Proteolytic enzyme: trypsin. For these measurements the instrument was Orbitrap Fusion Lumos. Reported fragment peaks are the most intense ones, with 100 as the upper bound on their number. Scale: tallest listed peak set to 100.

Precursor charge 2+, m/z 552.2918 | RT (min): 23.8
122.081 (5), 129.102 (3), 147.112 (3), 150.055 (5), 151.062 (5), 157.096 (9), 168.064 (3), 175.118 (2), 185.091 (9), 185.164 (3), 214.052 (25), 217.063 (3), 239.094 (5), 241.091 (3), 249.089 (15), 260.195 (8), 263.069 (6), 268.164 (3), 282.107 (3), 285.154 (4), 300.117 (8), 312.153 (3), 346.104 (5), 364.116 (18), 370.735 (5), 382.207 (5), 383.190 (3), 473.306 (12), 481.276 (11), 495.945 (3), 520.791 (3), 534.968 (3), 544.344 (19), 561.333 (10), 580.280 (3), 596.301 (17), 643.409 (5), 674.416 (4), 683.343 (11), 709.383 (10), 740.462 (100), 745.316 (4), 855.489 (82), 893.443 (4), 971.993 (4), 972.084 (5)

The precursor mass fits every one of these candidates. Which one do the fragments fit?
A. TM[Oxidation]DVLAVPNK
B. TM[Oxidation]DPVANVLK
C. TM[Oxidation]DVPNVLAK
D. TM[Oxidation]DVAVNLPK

B. Tally of matched b and y ions: 6 for A, 11 for B, 7 for C and 6 for D.

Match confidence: confident
Identified fragments:
- 740.462: y7
- 855.489: y8
- 544.344: y5
- 364.116: b3
- 249.089: b2
- 473.306: y4
- 481.276: int(PVANV)
- 185.091: b2-64
- 300.117: b3-64
- 260.195: y2
- 263.069: int(M[Oxidation]D)
- 346.104: b3-18
- 382.207: int(PVAN)
- 370.735: y7^2+
- 643.409: y6
- 285.154: int(VAN)
- 745.316: b7
- 312.153: int(DPV)
- 383.190: int(DPVA)
- 268.164: int(PVA)
- 147.112: y1
- 129.102: y1-18